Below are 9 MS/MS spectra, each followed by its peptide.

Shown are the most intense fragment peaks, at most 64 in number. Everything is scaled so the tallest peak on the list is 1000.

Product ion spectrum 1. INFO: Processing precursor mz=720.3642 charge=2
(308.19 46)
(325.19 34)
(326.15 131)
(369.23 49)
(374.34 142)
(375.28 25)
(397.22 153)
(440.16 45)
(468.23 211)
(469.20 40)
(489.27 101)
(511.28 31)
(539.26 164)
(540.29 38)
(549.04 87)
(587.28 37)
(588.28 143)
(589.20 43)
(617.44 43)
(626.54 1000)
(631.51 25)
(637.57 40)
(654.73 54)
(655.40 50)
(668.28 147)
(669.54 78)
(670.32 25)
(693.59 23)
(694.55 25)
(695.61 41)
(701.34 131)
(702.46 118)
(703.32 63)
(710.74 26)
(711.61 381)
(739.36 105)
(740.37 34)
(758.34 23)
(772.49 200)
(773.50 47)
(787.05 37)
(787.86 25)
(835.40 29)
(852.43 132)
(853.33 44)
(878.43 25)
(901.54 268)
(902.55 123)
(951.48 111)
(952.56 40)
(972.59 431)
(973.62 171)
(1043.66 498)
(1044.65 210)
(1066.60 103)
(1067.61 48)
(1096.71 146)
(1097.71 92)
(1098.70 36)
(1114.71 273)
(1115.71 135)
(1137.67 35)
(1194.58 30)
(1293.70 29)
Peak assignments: [(374.34, "y4"), (489.27, "y5 +D"), (588.28, "y6 +V"), (701.34, "y7 +L"), (772.49, "y8 +A"), (901.54, "y9 +E"), (972.59, "y10 +A"), (1043.66, "y11 +A"), (1114.71, "y12 +A"), (626.54, "y13²⁺ +H"), (326.15, "b3 +MGH"), (397.22, "b4 +A"), (468.23, "b5 +A"), (539.26, "b6 +A"), (668.28, "b7 +E"), (739.36, "b8 +A"), (852.43, "b9 +L"), (951.48, "b10 +V"), (1066.60, "b11 +D"), (1137.67, "b12 +A"), (1194.58, "b13 +G"), (1293.70, "b14 +V"), (1096.71, "y12-H2O"), (549.04, "y12-H2O²⁺"), (308.19, "b3-H2O"), (369.23, "a4"), (440.16, "a5"), (511.28, "a6"), (711.61, "parent-H2O²⁺"), (375.28, "y4 M+1"), (469.20, "b5 M+1"), (540.29, "b6 M+1"), (589.20, "y6 M+1"), (740.37, "b8 M+1"), (773.50, "y8 M+1"), (853.33, "b9 M+1"), (902.55, "y9 M+1"), (952.56, "b10 M+1"), (973.62, "y10 M+1"), (1044.65, "y11 M+1"), (1067.61, "b11 M+1"), (1097.71, "y12-H2O M+1"), (1115.71, "y12 M+1")]
Proposed peptide: MGHAAAEALVDAGVK, 99%
Formula: C61H102N18O20S; Measured neutral mass: 1438.714 Da; Order taken from the database: M1-G2

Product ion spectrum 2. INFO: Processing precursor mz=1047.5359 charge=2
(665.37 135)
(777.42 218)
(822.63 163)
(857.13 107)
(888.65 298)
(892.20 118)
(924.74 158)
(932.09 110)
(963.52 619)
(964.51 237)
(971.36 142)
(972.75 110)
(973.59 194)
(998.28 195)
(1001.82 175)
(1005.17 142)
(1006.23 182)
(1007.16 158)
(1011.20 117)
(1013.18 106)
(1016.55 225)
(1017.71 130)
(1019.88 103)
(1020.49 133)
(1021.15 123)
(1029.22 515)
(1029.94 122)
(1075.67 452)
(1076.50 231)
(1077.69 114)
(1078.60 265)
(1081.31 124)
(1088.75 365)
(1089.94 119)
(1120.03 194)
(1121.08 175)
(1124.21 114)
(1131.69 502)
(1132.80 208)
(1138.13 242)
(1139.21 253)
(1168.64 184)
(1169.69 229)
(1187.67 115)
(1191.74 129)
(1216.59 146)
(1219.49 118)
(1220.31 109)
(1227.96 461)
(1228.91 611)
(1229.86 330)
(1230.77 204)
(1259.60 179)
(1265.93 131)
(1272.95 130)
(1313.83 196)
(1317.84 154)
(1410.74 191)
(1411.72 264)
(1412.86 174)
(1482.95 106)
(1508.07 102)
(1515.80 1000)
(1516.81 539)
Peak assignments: [(777.42, "y7"), (963.52, "y8 +W"), (1078.60, "y9 +D"), (1191.74, "y10 +I"), (1515.80, "y13 +PNL"), (822.63, "y14²⁺ +K"), (924.74, "y16²⁺ +GF"), (998.28, "y17²⁺ +F"), (1016.55, "b9"), (1131.69, "b10 +D"), (1317.84, "b11 +W"), (964.51, "y8 M+1"), (1017.71, "b9 M+1"), (1132.80, "b10 M+1"), (1516.81, "y13 M+1")]
Proposed peptide: VFGFKPNLIDWGPNFQSK, 90%
Formula: C101H144N24O25; Measured neutral mass: 2093.057 Da; Order taken from the database: G3-F4, P6-L8, G12-K18

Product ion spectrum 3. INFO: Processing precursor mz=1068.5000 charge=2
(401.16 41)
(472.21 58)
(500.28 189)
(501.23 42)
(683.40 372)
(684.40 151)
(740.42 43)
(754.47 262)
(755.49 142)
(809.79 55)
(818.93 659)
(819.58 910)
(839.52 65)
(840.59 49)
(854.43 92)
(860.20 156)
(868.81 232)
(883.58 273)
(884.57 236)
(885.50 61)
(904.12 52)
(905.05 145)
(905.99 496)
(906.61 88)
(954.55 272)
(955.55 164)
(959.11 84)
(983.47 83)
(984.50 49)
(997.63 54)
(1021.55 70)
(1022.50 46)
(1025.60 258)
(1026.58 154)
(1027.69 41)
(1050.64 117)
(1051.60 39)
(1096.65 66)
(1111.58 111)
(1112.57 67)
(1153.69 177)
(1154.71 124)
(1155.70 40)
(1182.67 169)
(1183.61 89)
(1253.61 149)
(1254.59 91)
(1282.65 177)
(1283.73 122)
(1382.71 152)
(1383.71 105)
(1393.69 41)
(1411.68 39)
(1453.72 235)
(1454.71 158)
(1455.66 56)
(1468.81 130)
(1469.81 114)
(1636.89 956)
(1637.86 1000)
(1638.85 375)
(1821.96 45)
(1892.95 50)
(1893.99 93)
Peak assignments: [(683.40, "y7"), (754.47, "y8 +A"), (883.58, "y9 +E"), (954.55, "y10 +A"), (1025.60, "y11 +A"), (1096.65, "y12 +A"), (1153.69, "y13 +G"), (1282.65, "y14 +E"), (1411.68, "y15 +E"), (1468.81, "y16 +G"), (1636.89, "y18 +PA"), (818.93, "y18²⁺"), (868.81, "y19²⁺ +V"), (997.63, "y21²⁺ +EE"), (401.16, "b4"), (500.28, "b5 +V"), (854.43, "b9"), (983.47, "b10 +E"), (1111.58, "b12 +GA"), (1182.67, "b13 +A"), (1253.61, "b14 +A"), (1382.71, "b15 +E"), (1453.72, "b16 +A"), (1821.96, "b20"), (1892.95, "b21 +A"), (1393.69, "y15-H2O"), (472.21, "a5"), (501.23, "b5 M+1"), (684.40, "y7 M+1"), (755.49, "y8 M+1"), (984.50, "b10 M+1"), (1026.58, "y11 M+1"), (1112.57, "b12 M+1"), (1154.71, "y13 M+1"), (1183.61, "b13 M+1"), (1254.59, "b14 M+1"), (1283.73, "y14 M+1"), (1383.71, "b15 M+1"), (1454.71, "b16 M+1"), (1469.81, "y16 M+1"), (1637.86, "y18 M+1")]
Proposed peptide: AAEEVPAGEEGAAAEAPAAEAPK, 99%
Formula: C90H142N24O36; Measured neutral mass: 2134.985 Da; Order taken from the database: P6-A7, P17-E20, P22-K23

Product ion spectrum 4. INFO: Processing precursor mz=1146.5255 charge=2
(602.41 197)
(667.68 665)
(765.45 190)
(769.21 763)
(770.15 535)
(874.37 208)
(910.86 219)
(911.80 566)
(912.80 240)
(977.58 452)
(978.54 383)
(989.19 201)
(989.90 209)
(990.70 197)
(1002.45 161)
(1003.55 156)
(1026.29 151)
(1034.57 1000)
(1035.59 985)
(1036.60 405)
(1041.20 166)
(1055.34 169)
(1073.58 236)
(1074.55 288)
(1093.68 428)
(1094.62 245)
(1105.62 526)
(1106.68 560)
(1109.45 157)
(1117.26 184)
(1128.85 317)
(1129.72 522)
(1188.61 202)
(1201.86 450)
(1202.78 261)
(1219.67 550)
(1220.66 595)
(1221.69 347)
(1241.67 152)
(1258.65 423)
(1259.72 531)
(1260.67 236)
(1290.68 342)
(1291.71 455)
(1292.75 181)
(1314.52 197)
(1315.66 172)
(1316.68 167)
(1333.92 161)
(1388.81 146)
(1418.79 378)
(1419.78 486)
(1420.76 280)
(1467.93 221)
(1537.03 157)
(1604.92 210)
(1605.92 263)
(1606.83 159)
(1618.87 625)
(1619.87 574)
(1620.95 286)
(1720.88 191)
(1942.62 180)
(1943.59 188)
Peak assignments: [(602.41, "y5"), (765.45, "y6 +Y"), (977.58, "y8 +PD"), (1034.57, "y9 +G"), (1105.62, "y10 +A"), (1219.67, "y11 +N"), (1290.68, "y12 +A"), (1418.79, "y14 +GA"), (1604.92, "y16 +GE"), (874.37, "b9"), (1002.45, "b11 +GA"), (1073.58, "b12 +A"), (1258.65, "b14 +NA"), (1315.66, "b15 +G"), (1316.68, "b15 M+1")]
Proposed peptide: AAAEVMDGEGAANAGPDYSIVQR, 90%
Formula: C95H150N28O36S; Measured neutral mass: 2291.036 Da; Order taken from the database: A1-D7, G8-E9, G10-A11, P16-D17, S19-R23

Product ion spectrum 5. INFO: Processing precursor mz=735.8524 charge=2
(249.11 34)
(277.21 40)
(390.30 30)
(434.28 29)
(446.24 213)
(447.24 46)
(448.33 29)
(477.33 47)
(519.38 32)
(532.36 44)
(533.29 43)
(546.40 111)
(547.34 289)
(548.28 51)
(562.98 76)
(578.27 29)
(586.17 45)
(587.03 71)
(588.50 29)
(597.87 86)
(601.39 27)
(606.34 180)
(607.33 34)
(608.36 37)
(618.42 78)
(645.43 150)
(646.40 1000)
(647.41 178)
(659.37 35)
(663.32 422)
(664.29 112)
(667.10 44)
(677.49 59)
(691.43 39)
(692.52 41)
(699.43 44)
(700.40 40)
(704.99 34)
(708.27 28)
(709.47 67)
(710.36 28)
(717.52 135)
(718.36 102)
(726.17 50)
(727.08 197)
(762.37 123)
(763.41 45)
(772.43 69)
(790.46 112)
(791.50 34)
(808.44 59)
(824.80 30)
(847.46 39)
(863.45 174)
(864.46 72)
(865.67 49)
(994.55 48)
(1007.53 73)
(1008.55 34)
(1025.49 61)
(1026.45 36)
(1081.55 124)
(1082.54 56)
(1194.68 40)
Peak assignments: [(446.24, "y4"), (606.34, "y5 +C[Carbamidomethyl]"), (663.32, "y6 +G"), (762.37, "y7 +V"), (863.45, "y8 +T"), (994.55, "y9 +M"), (1081.55, "y10 +S"), (1194.68, "y11 +L"), (597.87, "y11²⁺"), (277.21, "b2 +LY"), (390.30, "b3 +L"), (477.33, "b4 +S"), (608.36, "b5 +M"), (709.47, "b6 +T"), (808.44, "b7 +V"), (1025.49, "b9 +GC[Carbamidomethyl]"), (691.43, "b6-H2O"), (790.46, "b7-H2O"), (847.46, "b8-H2O"), (1007.53, "b9-H2O"), (249.11, "a2"), (727.08, "parent-H2O²⁺"), (447.24, "y4 M+1"), (607.33, "y5 M+1"), (664.29, "y6 M+1"), (710.36, "b6 M+1"), (763.41, "y7 M+1"), (791.50, "b7-H2O M+1"), (864.46, "y8 M+1"), (1008.55, "b9-H2O M+1"), (1026.45, "b9 M+1"), (1082.54, "y10 M+1")]
Proposed peptide: LYLSMTVGC[Carbamidomethyl]PSSR, 99%
Formula: C62H103N17O20S2; Measured neutral mass: 1469.690 Da; Order taken from the database: L1-Y2, P10-R13

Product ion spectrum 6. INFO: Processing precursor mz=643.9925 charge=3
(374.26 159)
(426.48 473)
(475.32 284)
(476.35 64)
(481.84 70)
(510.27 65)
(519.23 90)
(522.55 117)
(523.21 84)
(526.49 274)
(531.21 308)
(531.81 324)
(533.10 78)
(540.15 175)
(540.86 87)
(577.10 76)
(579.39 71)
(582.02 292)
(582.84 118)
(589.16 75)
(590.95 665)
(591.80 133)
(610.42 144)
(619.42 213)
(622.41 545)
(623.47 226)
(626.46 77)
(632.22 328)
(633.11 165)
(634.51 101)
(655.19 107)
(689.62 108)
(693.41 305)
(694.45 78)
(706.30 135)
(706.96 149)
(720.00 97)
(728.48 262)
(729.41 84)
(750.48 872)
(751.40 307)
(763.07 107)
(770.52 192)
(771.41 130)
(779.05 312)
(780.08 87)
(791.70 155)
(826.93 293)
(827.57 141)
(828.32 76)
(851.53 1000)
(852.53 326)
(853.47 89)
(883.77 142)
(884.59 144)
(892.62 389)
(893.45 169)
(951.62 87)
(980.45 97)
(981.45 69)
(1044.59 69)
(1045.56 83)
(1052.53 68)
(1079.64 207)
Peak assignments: [(374.26, "y3 +NIK"), (475.32, "y4 +T"), (622.41, "y5 +F"), (693.41, "y6 +A"), (750.48, "y7 +G"), (851.53, "y8 +T"), (426.48, "y8²⁺"), (519.23, "y10²⁺ +SV"), (577.10, "y11²⁺ +D"), (763.07, "y15²⁺"), (980.45, "b9"), (1079.64, "b10 +V"), (590.95, "b11²⁺ +T"), (655.19, "b13²⁺ +GA"), (728.48, "b14²⁺ +F"), (779.05, "b15²⁺ +T"), (892.62, "b17²⁺ +NI"), (510.27, "y10-H2O²⁺"), (481.84, "b9-H2O²⁺"), (582.02, "b11-H2O²⁺"), (610.42, "b12-H2O²⁺"), (826.93, "b16-H2O²⁺"), (619.42, "b12²⁺ or a6"), (476.35, "y4 M+1"), (623.47, "y5 M+1"), (694.45, "y6 M+1"), (751.40, "y7 M+1"), (852.53, "y8 M+1"), (981.45, "b9 M+1")]
Proposed peptide: KYNAGLMDSVTGAFTNIK, 99%
Formula: C85H136N22O27S; Measured neutral mass: 1928.956 Da; Order taken from the database: K1-N3, A4-M7, N16-I17

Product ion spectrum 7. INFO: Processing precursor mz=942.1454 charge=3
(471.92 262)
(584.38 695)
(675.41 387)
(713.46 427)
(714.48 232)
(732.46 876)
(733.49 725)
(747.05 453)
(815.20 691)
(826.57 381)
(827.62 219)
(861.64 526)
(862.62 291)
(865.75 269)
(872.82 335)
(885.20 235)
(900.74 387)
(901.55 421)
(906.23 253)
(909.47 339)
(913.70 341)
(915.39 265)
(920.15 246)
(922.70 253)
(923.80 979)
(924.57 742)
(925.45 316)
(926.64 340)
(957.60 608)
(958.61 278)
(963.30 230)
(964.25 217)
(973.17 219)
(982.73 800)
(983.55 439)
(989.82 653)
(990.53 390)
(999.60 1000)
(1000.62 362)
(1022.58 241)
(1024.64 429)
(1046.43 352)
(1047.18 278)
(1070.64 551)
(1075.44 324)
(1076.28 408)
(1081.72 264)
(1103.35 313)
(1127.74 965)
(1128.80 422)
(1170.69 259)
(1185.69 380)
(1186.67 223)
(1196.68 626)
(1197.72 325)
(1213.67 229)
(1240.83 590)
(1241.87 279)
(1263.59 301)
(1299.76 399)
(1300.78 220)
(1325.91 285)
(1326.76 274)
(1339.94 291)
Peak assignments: [(675.41, "y5"), (732.46, "y6 +G"), (471.92, "y8²⁺ +PL"), (999.60, "y9 +G"), (1070.64, "y10 +A"), (1185.69, "y11 +D"), (815.20, "y15²⁺"), (872.82, "y16²⁺ +D"), (982.73, "y18²⁺ +YG"), (1103.35, "y20²⁺ +LQ"), (861.64, "b8"), (1024.64, "b9 +Y"), (1081.72, "b10 +G"), (1196.68, "b11 +D"), (747.05, "b14²⁺ +PQA"), (913.70, "b17²⁺ +FDA"), (990.53, "b19²⁺ +GP"), (1325.91, "b25²⁺"), (862.62, "b8 M+1"), (1000.62, "y9 M+1"), (1186.67, "y11 M+1"), (1197.72, "b11 M+1")]
Proposed peptide: VLPNPVLQYGDPQAFDAGPLGSWNLR, 90%
Formula: C130H194N34O37; Measured neutral mass: 2823.414 Da; Order taken from the database: V1-V6, L7-Q8, P12-A14, S22-L25

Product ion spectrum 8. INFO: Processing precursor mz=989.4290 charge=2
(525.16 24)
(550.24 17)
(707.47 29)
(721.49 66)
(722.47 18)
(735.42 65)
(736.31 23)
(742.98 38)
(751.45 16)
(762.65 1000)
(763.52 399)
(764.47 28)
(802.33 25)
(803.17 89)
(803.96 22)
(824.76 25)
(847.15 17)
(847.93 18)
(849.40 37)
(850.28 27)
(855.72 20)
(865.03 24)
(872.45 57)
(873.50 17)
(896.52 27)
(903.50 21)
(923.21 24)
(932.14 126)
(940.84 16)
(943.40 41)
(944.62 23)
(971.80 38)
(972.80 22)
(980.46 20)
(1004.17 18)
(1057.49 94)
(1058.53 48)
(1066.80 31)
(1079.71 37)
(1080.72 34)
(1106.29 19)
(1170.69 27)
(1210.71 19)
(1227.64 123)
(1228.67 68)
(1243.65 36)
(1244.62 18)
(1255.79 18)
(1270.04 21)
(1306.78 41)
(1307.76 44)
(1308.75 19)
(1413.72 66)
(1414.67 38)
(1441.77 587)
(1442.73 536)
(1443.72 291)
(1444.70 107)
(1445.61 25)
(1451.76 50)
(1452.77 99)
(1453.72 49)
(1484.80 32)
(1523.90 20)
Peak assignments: [(735.42, "y7"), (872.45, "y8 +H"), (943.40, "y9 +A"), (1057.49, "y10 +N"), (1170.69, "y11 +I"), (1227.64, "y12 +G"), (1413.72, "y13 +W"), (707.47, "y13²⁺"), (1484.80, "y14 +A"), (742.98, "y14²⁺"), (932.14, "y18²⁺"), (1243.65, "b12"), (736.31, "y7 M+1"), (873.50, "y8 M+1"), (1058.53, "y10 M+1"), (1228.67, "y12 M+1"), (1244.62, "b12 M+1"), (1414.67, "y13 M+1")]
Proposed peptide: DGSAYAWGINAHGQC[Carbamidomethyl]GTGR, 90%
Formula: C82H120N28O28S; Measured neutral mass: 1976.843 Da; Order taken from the database: G2-Y5, G13-R19

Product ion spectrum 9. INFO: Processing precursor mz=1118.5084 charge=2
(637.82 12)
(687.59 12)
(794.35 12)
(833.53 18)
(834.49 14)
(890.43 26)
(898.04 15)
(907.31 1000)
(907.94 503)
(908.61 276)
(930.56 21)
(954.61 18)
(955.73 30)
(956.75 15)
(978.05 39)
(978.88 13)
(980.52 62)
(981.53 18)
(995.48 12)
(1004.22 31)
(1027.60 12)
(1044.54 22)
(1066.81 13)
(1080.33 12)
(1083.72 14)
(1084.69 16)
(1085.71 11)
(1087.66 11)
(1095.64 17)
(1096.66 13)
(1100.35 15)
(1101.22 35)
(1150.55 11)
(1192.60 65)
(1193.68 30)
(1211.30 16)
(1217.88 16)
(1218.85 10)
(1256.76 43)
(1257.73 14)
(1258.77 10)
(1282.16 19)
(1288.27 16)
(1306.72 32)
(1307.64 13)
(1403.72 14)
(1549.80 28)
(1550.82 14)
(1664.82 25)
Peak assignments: [(980.52, "y8"), (1192.60, "y10 +PD"), (1306.72, "y11 +N"), (1549.80, "y13 +NE"), (1664.82, "y14 +D"), (890.43, "y15²⁺ +D"), (1004.22, "y17²⁺ +VK"), (930.56, "b8"), (1044.54, "b9 +N"), (1256.76, "b11 +PD"), (981.53, "y8 M+1"), (1193.68, "y10 M+1"), (1257.73, "b11 M+1"), (1307.64, "y11 M+1"), (1550.82, "y13 M+1")]
Proposed peptide: TKVKDDNENPDWNETFGAR, 90%
Formula: C95H142N28O35; Measured neutral mass: 2235.002 Da; Order taken from the database: T1-K2, V3-K4, N7-E8, P10-D11, W12-R19

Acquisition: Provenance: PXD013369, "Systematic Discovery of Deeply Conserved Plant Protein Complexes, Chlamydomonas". In terms of species, the sample is from Chlamydomonas reinhardtii. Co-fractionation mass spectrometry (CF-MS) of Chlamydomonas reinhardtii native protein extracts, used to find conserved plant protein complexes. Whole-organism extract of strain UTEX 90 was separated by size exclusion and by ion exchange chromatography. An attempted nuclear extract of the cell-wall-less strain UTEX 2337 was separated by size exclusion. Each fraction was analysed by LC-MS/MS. Sample conditions: run type: fraction series; strain: UTEX 2337 (cell wall-less); material: whole cells; extract: nuclear extract (CelLytic PN kit); method: size exclusion fractionation (BioSep-SEC-s4000), Orbitrap Fusion; fraction: 34. Protein digestion was performed with trypsin. The fragment scans are low resolution (about ±0.5 m/z).